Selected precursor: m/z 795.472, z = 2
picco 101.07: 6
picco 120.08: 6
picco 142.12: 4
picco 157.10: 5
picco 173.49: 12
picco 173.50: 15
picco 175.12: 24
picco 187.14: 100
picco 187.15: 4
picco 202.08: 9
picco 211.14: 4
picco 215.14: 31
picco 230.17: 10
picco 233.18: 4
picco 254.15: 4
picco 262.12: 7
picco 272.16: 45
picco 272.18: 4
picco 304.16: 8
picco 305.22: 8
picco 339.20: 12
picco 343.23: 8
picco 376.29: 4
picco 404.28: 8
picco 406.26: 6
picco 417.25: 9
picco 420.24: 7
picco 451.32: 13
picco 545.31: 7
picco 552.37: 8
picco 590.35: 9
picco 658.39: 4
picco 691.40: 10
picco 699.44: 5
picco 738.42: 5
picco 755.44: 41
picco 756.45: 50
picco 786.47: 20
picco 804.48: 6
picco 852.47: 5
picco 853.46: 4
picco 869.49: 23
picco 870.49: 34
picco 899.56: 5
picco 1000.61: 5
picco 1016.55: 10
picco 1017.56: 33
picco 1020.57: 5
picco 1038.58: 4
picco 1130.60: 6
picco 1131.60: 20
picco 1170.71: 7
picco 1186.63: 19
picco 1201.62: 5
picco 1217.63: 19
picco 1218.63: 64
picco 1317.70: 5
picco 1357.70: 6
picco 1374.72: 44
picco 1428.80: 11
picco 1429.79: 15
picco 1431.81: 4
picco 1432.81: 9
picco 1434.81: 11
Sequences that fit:
* [+304.2071]-DGLTISFTK[+304.2071] [fairly high]
PTMs: a TMTpro tag on the N-terminus and a TMTpro tag on K9; Theoretical neutral mass: 1588.9322 Da; Matched intensity: 13%; Precursor neutral mass: 1588.929 Da
Explained peaks:
picco 101.07: 6 = ?
picco 120.08: 6 = imm(F)
picco 142.12: 4 = ?
picco 157.10: 5 = ?
picco 173.49: 12 = ?
picco 173.50: 15 = ?
picco 175.12: 24 = ?
picco 187.14: 100 = ?
picco 187.15: 4 = ?
picco 202.08: 9 = ?
picco 211.14: 4 = ?
picco 215.14: 31 = ?
picco 230.17: 10 = ?
picco 233.18: 4 = ?
picco 254.15: 4 = ?
picco 262.12: 7 = ?
picco 272.16: 45 = ?
picco 272.18: 4 = ?
picco 304.16: 8 = ?
picco 305.22: 8 = intact tag
picco 339.20: 12 = ?
picco 343.23: 8 = ?
picco 376.29: 4 = ?
picco 404.28: 8 = ?
picco 406.26: 6 = ?
picco 417.25: 9 = ?
picco 420.24: 7 = b1
picco 451.32: 13 = y1
picco 545.31: 7 = ?
picco 552.37: 8 = y2
picco 590.35: 9 = b3
picco 658.39: 4 = ?
picco 691.40: 10 = b4
picco 699.44: 5 = y3
picco 738.42: 5 = ?
picco 755.44: 41 = ?
picco 756.45: 50 = ?
picco 786.47: 20 = y4
picco 804.48: 6 = b5
picco 852.47: 5 = ?
picco 853.46: 4 = ?
picco 869.49: 23 = ?
picco 870.49: 34 = ?
picco 899.56: 5 = y5
picco 1000.61: 5 = y6
picco 1016.55: 10 = ?
picco 1017.56: 33 = ?
picco 1020.57: 5 = b7-18
picco 1038.58: 4 = b7
picco 1130.60: 6 = ?
picco 1131.60: 20 = ?
picco 1170.71: 7 = y8
picco 1186.63: 19 = ?
picco 1201.62: 5 = ?
picco 1217.63: 19 = ?
picco 1218.63: 64 = ?
picco 1317.70: 5 = ?
picco 1357.70: 6 = ?
picco 1374.72: 44 = ?
picco 1428.80: 11 = ?
picco 1429.79: 15 = ?
picco 1431.81: 4 = ?
picco 1432.81: 9 = ?
picco 1434.81: 11 = ?

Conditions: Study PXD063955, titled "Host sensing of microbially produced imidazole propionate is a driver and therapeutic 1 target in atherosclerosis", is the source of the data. Sample origin: Mus musculus. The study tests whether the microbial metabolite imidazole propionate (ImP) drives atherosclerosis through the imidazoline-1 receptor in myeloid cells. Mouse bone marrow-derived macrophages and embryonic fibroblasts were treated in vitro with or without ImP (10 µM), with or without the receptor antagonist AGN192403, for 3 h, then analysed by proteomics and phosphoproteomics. Protein cleavage by trypsin. Tandem mass spectra were obtained on Orbitrap Fusion by means of HCD fragmentation.